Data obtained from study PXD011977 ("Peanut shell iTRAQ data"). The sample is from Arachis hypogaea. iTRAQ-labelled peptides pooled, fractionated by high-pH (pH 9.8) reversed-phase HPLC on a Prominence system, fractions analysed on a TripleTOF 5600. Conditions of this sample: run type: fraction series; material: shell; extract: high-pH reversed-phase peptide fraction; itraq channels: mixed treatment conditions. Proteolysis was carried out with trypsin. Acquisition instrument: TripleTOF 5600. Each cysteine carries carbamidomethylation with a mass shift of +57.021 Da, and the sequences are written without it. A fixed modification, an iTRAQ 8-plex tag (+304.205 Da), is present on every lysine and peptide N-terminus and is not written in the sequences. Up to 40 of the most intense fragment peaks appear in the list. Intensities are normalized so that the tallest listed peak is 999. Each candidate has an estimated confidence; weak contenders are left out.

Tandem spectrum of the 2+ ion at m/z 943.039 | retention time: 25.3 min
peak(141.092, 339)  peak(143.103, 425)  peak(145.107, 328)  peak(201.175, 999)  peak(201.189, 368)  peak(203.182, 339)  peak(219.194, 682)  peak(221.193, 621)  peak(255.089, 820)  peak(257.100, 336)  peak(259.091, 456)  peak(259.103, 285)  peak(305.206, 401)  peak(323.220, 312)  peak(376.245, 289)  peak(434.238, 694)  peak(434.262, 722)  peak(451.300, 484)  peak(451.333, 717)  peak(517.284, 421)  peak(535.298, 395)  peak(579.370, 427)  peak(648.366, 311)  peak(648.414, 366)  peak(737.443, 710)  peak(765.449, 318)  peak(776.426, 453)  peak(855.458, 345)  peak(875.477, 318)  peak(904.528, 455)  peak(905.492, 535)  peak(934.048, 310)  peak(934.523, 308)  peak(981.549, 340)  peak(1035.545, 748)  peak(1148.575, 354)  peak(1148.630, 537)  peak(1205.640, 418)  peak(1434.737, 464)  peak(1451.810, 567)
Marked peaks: {"y3 +GAK": 579.370, "y5 +GT": 737.443, "y7 +ML": 981.549, "y11": 1451.810, "b1 +E": 434.262, "b2 +T": 535.298, "b4 +LQ": 776.426, "b6 +QM": 1035.545, "b7 +L": 1148.630, "b8 +G": 1205.640, "b11 +TGA": 1434.737, "b2-H2O": 517.284, "parent-H2O 2+": 934.048, "parent-NH3 2+": 934.523}
Peptide: ETLQQMLGTGAK
Probability: 99%
Elemental formula: C67[13C]14H141N21[15N]2O25S
Theoretical neutral mass: 1884.0600 Da
Intensity explained: 36%
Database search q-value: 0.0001
Neutral mass: 1884.063 Da